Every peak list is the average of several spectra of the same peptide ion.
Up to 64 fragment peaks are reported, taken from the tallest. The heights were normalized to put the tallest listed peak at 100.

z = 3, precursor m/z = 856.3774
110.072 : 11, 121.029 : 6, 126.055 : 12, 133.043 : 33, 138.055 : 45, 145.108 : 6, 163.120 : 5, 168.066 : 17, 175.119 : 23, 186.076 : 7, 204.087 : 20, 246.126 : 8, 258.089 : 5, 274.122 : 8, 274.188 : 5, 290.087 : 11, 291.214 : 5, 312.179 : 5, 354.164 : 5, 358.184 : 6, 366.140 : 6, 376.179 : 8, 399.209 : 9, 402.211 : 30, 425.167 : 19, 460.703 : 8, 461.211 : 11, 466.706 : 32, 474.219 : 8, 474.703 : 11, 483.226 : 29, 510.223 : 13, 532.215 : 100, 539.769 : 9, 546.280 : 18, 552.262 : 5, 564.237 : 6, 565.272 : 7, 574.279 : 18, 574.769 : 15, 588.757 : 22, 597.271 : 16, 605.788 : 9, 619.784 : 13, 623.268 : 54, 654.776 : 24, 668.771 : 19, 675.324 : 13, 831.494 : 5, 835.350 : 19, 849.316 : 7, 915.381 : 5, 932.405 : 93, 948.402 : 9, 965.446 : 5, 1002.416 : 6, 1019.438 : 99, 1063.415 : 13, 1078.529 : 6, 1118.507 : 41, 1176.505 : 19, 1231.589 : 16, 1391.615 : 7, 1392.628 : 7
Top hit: (+144.10)-STS(+79.97)PHDVDLC(+57.02)LVSPC(+57.02)EFSHR
Chance of being right: 65%
Next best: (+144.10)-S(+79.97)TSPHDVDLC(+57.02)LVSPC(+57.02)EFSHR 25%; (+144.10)-ST(+79.97)SPHDVDLC(+57.02)LVSPC(+57.02)EFSHR 10%
The site of the modification is ambiguous.
Source protein: Microtubule-associated protein 1S (Map1s, Q8C052)
Explained peaks (top candidate):
175.12	y1
312.18	y2
399.21	y3
546.28	y4
675.32	y5
835.35	y6
932.41	y7
466.71	y7^2+
1019.44	y8
510.22	y8^2+
1118.51	y9
1231.59	y10
1391.62	y11
849.32	b6
425.17	b6^2+
948.40	b7
474.70	b7^2+
1063.42	b8
532.22	b8^2+
1176.51	b9
588.76	b9^2+
668.77	b10^2+
915.38	y7-NH3
1002.42	y8-NH3
402.21	b3-H3PO4
376.18	b6-H3PO4^2+
965.45	b8-H3PO4
483.23	b8-H3PO4^2+
1078.53	b9-H3PO4
539.77	b9-H3PO4^2+
619.78	b10-H3PO4^2+
246.13	int. LC(+57.02)-CO
258.09	int. PC(+57.02)
274.12	int. LC(+57.02)
564.24	int. PHDVD
110.07	immonium H
133.04	immonium C(cam)
145.11	whole tag
1392.63	y11 13C

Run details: Sample organism: Mus musculus. Method used for fragmentation: HCD.